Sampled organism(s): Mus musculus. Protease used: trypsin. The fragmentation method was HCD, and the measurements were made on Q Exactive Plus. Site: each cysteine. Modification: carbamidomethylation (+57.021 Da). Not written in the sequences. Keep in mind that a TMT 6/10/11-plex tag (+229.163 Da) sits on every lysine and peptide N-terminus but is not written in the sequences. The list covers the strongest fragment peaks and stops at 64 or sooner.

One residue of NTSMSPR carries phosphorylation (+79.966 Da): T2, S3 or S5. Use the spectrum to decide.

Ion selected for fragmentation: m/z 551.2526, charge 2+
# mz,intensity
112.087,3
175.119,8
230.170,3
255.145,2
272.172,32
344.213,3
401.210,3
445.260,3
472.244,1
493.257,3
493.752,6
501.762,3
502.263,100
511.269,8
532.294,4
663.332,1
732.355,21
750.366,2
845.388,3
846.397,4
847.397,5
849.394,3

The peptide is NTSMS[+79.9663]PR; the site is S5. A modification at S5 accounts for b3 at 532.294 and b4 at 663.332, whereas one at S3 does not. Localization to S5 is in line with b2 at 445.260, b3 at 532.294 and b4 at 663.332; localization to T2 is not.

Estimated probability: 0.99
Assignments: 112.087 imm. R-NH3 | 175.119 y1 | 230.170 whole tag | 255.145 y2-NH3 | 272.172 y2 | 344.213 b1 | 445.260 b2 | 502.263 precursor-H3PO4 2+ | 532.294 b3 | 663.332 b4 | 732.355 b5-H3PO4